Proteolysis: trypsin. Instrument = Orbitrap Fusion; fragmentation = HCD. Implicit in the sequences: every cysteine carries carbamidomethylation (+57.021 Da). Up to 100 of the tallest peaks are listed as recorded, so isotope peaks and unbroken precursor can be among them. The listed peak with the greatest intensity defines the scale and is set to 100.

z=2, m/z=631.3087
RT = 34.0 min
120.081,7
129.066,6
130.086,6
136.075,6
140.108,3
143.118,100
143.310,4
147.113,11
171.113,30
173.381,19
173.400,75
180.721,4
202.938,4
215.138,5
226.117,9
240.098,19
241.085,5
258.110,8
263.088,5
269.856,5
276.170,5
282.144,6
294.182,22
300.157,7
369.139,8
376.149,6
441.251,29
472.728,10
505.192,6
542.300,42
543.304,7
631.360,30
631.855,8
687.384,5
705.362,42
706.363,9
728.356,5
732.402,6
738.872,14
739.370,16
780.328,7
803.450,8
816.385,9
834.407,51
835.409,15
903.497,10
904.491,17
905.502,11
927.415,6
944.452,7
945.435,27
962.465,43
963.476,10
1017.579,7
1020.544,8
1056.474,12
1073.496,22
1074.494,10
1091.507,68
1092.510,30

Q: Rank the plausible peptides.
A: {"GIEQEYTFFK": "99%"}

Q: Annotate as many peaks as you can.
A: 143.12 -> a2, 1091.51 -> y8, 834.41 -> y6, 962.47 -> y7, 542.30 -> y4, 705.36 -> y5, 171.11 -> b2, 1092.51 -> y8 isotope, 441.25 -> y3, 945.44 -> y7-NH3, 1073.50 -> y8-H2O, 294.18 -> y2, 240.10 -> internal-EQ-H2O, 835.41 -> y6 isotope, 147.11 -> y1, 1074.49 -> y8-H2O isotope, 472.73 -> y7-H2O^2, 963.48 -> y7 isotope, 706.36 -> y5 isotope, 258.11 -> internal-EQ, 543.30 -> y4 isotope, 120.08 -> imm F, 300.16 -> b3, 944.45 -> y7-H2O, 130.09 -> y1-NH3, 282.14 -> b3-H2O, 136.08 -> imm Y, 276.17 -> y2-H2O

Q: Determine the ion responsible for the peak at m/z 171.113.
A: That's b2 at m/z 171.113, in other words the first 2 residues (GI), charge 1+.

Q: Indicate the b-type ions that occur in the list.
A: b2 and b3.